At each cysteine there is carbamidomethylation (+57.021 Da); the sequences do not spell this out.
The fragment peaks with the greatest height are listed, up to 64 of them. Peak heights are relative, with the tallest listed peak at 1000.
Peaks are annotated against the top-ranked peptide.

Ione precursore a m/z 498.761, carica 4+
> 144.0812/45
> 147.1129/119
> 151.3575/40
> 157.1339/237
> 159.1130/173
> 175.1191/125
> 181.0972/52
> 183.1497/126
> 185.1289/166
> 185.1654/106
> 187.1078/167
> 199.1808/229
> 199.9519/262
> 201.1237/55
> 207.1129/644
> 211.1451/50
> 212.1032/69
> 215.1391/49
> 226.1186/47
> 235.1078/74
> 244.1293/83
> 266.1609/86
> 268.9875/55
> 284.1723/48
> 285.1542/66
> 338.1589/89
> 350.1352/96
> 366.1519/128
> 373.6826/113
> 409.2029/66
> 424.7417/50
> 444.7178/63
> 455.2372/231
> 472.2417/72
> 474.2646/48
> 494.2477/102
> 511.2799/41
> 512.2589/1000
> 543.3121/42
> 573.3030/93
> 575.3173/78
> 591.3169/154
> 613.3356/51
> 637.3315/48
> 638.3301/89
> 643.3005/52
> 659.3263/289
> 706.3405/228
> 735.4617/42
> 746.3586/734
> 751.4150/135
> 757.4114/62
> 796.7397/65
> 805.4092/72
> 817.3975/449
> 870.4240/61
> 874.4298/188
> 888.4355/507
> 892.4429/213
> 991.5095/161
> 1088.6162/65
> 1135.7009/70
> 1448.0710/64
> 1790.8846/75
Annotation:
mz,ion
147.1129,y1 +K
284.1723,y2 +H
455.2372,y5 +GGG
512.2589,y6 +G
659.3263,y7 +F
746.3586,y8 +S
373.6826,y8(2+)
817.3975,y9 +A
409.2029,y9(2+)
888.4355,y10 +A
444.7178,y10(2+)
235.1078,b2 +SF
350.1352,b3 +D
591.3169,b5 +KI
706.3405,b6 +D
805.4092,b7 +V
892.4429,b8 +S
991.5095,b9 +V
266.1609,y2-H2O
870.4240,y10-H2O
573.3030,b5-H2O
874.4298,b8-H2O
207.1129,a2
157.1339,internal-IA-CO
159.1130,internal-VS-CO
185.1289,internal-IA
187.1078,internal-VS
244.1293,internal-DK
472.2417,internal-DKID
Top hit: SFDKIDVSVIAASFGGGGHK (prob. 0.99)
Chemical formula: C89H138N24O28
Monoisotopic mass: 1991.0112 Da
Precursor neutral mass: 1991.015 Da

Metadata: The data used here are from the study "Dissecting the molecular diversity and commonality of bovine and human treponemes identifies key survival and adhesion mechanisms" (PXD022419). Sample details: organism: Treponema phagedenis; material: cell pellet. Enzyme: trypsin. The measurements were made on Q Exactive.